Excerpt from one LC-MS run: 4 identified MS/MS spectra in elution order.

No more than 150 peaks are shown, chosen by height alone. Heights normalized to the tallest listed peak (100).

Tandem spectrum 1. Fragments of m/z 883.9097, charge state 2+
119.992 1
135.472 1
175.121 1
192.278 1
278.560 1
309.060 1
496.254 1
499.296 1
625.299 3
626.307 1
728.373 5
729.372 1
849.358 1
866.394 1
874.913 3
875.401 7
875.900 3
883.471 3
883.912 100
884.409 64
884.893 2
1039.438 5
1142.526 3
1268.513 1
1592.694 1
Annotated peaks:
mz,ion
175.121,y1 +R
496.254,y4 +SSF
625.299,y5 +E
1039.438,y9
1268.513,y11 +ND
499.296,b4
728.373,b6 +ND
1142.526,b10
1592.694,b14
874.913,prec-H2O++
875.401,prec-NH3++
883.912,prec++
626.307,y5 iso1
729.372,b6 iso1
875.900,prec-NH3++ iso1
884.409,prec++ iso1
Match: LTQRNDGQNDESSFR
Certainty: strong
Bonds covered: 5 of 14; Measured neutral mass: 1765.805 Da; Order taken from the database: L1-R4, N5-D6, G7-D10, S12-F14

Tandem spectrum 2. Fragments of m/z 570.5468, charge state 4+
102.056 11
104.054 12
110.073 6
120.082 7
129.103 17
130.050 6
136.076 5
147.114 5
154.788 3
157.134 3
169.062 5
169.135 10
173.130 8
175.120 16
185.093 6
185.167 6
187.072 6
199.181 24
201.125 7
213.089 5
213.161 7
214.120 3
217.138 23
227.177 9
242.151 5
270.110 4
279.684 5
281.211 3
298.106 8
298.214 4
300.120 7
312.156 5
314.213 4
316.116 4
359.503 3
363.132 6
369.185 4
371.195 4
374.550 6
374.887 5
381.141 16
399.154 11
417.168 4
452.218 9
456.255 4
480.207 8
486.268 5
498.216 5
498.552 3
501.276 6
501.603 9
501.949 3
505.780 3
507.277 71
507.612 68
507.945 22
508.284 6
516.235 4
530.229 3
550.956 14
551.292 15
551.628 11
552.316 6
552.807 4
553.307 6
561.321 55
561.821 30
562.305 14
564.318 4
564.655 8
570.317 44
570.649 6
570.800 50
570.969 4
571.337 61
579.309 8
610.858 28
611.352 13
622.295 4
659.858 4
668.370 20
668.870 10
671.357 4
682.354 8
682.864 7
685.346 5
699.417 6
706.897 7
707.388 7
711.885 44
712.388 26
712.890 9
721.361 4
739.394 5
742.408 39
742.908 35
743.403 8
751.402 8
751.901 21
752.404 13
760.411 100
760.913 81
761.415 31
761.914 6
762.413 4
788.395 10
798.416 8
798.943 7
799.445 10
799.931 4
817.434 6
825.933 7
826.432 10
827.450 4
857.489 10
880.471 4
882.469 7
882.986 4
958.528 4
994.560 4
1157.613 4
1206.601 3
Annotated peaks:
mz,ion
175.120,y1 +R
279.684,y4++ +ARR
561.321,y9++
374.550,y9+++
610.858,y10++ +V
668.370,y11++ +D
711.885,y12++ +S
760.411,y13++ +P
507.277,y13+++
825.933,y14++ +M
550.956,y14+++
882.469,y15++ +I
187.072,b2 +EG
316.116,b3 +E
417.168,b4 +T
516.235,b5 +V
552.316,y9-H2O++
552.807,y9-NH3++
659.858,y11-NH3++
751.402,y13-H2O++
751.901,y13-NH3++
169.062,b2-H2O
298.106,b3-H2O
399.154,b4-H2O
102.056,a1
173.130,internal TV-CO
185.093,internal PS
185.167,internal VI-CO
201.125,internal TV
213.161,internal VI
300.120,internal PSD
312.156,internal DVP
104.054,immonium M
110.073,immonium H
374.887,y9+++ iso1
507.612,y13+++ iso1
507.945,y13+++ iso2
508.284,y13+++ iso3
551.292,y14+++ iso1
551.628,y14+++ iso2
561.821,y9++ iso1
668.870,y11++ iso1
712.388,y12++ iso1
712.890,y12++ iso2
752.404,y13-NH3++ iso1
760.913,y13++ iso1
761.415,y13++ iso2
761.914,y13++ iso3
826.432,y14++ iso1
Match: EGETVIMPSDVPHSLEARRR
Certainty: very strong
Bonds covered: 12 of 19; Measured neutral mass: 2278.158 Da; Order taken from the database: E1-G2, P12-E16, A17-R19
Another precursor seems to contribute: LLAAAIYHGTPIGEKR (3+), giving b2 227.177, b3 298.214, y6 699.417, y8 857.489, y10 1157.613

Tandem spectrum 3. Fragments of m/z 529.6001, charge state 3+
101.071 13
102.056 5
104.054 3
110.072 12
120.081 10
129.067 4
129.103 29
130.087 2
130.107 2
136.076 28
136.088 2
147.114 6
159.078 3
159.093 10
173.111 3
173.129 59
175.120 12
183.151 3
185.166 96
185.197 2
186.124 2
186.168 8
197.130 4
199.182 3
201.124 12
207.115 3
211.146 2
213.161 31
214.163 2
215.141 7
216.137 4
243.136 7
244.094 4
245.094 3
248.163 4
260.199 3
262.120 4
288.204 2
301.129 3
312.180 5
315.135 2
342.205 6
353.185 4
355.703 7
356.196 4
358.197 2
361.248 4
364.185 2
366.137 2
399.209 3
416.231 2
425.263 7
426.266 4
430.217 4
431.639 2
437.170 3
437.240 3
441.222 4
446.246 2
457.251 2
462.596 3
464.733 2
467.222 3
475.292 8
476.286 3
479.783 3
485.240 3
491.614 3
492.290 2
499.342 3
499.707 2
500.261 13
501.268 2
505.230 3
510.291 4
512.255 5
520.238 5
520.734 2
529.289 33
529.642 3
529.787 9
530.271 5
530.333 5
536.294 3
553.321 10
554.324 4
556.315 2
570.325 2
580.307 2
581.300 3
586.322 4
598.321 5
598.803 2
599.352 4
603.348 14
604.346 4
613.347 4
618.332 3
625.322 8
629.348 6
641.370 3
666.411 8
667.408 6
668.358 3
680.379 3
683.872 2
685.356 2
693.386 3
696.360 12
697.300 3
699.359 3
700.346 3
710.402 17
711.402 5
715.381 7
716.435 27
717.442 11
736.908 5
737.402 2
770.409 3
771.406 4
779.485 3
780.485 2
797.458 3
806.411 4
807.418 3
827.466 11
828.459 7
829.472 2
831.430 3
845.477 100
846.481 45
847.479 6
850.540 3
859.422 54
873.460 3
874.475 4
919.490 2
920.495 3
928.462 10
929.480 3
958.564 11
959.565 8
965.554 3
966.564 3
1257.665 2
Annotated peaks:
mz,ion
175.120,y1 +R
312.180,y2 +H
399.209,y3 +S
500.261,y4 +T
613.347,y5 +I
710.402,y6 +P
355.703,y6++
873.460,y7 +Y
437.240,y7++
301.129,b2 +WN
697.300,b6-NH3
102.056,immonium E
110.072,immonium H
136.076,immonium Y
159.093,immonium W
501.268,y4 iso1
711.402,y6 iso1
Match: WNVNAEYPITSHR
Certainty: strong
Bonds covered: 8 of 12; Measured neutral mass: 1585.778 Da; Order taken from the database: W1-N2, V3-E6
Another precursor seems to contribute: VIEIQNLTK (2+), giving y1 147.114, b2 213.161, y2 248.163, b3 342.205, y3 361.248, y4 475.292, y5 603.348, y6 716.435, y7 845.477, y8 958.564

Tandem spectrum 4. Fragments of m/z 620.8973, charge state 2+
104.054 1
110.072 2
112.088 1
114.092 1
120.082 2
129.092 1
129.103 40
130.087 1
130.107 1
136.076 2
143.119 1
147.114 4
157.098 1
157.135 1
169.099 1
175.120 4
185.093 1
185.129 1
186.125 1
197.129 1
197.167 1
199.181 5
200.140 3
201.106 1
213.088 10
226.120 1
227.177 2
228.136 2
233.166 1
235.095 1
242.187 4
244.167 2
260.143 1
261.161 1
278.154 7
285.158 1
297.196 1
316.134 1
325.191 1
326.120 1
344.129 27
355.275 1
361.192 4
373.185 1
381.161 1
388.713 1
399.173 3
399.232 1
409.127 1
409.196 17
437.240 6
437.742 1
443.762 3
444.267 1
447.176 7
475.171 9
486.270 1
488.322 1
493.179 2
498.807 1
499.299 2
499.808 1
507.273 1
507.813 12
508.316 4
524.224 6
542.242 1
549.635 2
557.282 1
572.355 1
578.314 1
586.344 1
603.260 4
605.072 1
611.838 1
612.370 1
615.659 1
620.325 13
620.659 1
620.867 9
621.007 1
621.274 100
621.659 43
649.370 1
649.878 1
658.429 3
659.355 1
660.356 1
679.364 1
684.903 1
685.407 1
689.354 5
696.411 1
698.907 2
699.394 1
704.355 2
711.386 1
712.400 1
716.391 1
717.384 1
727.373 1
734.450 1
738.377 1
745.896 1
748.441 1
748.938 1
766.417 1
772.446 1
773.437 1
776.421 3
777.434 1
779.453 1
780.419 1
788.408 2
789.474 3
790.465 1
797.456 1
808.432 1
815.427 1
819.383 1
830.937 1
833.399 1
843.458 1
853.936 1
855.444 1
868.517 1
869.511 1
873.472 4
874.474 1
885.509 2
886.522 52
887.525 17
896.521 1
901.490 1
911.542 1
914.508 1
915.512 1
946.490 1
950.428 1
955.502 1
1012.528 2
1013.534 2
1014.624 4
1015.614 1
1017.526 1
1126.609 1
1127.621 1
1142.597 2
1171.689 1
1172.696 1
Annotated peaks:
mz,ion
175.120,y1 +R
488.322,y4 +LVT
658.429,y6 +GI
789.474,y7 +M
886.522,y8 +P
443.762,y8++
1014.624,y9 +K
507.813,y9++
227.177,b2 +LL
355.275,b3 +K
772.446,y7-NH3
868.517,y8-H2O
498.807,y9-H2O++
499.299,y9-NH3++
199.181,a2
104.054,immonium M
112.088,immonium R-NH3
444.267,y8++ iso1
508.316,y9++ iso1
887.525,y8 iso1
Match: LLKPMGILVTR
Certainty: very strong
Bonds covered: 6 of 10; Measured neutral mass: 1239.780 Da; Order taken from the database: G6-I7, L8-T10
Another precursor seems to contribute: IFGVKDKANVVPAGVIPPTSSSGIK (4+), giving y1 147.114, b2 261.161, y6 578.314, y7 679.364, y8 776.421, y9 873.472, b11 1171.689

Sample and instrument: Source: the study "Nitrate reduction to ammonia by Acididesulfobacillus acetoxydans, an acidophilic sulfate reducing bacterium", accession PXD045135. The sample was taken from Acididesulfobacillus acetoxydans. Conditions of this sample: strain: DSM 29876; material: cells; medium: anoxic basal medium with glycerol and yeast extract; time: mid-exponential phase; treatment: nitrate as electron acceptor (20 mM nitrate). The digestion used trypsin. MS instrument: Orbitrap Exploris 480 | fragmentation: HCD.